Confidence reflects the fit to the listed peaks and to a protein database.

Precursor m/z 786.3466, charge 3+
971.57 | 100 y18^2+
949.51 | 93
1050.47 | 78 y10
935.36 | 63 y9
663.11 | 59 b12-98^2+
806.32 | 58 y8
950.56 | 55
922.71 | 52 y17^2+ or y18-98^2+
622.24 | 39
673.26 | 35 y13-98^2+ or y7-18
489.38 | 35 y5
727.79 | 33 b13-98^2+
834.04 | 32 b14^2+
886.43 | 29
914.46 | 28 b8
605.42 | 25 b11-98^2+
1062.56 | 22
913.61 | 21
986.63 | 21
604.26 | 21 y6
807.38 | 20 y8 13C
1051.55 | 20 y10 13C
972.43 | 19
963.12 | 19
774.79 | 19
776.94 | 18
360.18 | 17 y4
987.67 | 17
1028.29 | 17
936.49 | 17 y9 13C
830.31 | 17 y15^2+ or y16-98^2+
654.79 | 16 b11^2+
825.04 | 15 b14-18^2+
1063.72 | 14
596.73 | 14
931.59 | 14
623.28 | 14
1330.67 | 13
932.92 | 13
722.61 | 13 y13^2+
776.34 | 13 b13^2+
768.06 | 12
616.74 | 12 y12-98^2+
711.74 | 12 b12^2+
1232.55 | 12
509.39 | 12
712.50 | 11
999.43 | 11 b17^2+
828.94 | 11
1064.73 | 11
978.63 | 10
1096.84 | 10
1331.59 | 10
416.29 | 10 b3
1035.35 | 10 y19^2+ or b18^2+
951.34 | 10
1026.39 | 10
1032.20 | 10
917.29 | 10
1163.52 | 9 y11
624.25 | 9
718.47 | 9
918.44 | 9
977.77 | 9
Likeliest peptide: WTKPSVTNIS(+79.97)LDEDSDEAGGR, probability 0.75; alternatively WTKPS(+79.97)VTNISLDEDSDEAGGR, probability 0.10; alternatively WTKPSVT(+79.97)NISLDEDSDEAGGR, probability 0.10
Localization is not certain.

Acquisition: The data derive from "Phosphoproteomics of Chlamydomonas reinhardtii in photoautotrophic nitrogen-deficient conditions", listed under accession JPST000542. Recorded for this sample: organism: Chlamydomonas reinhardtii; material: cells; genotype: tar1-1 mutant; medium: photoautotrophic, nitrogen-deficient, air with 5% CO2. The digesting enzyme was trypsin. The mass spectrometer used for acquisition was LTQ Orbitrap. Fragment masses are of low resolution, good to about 0.5 m/z.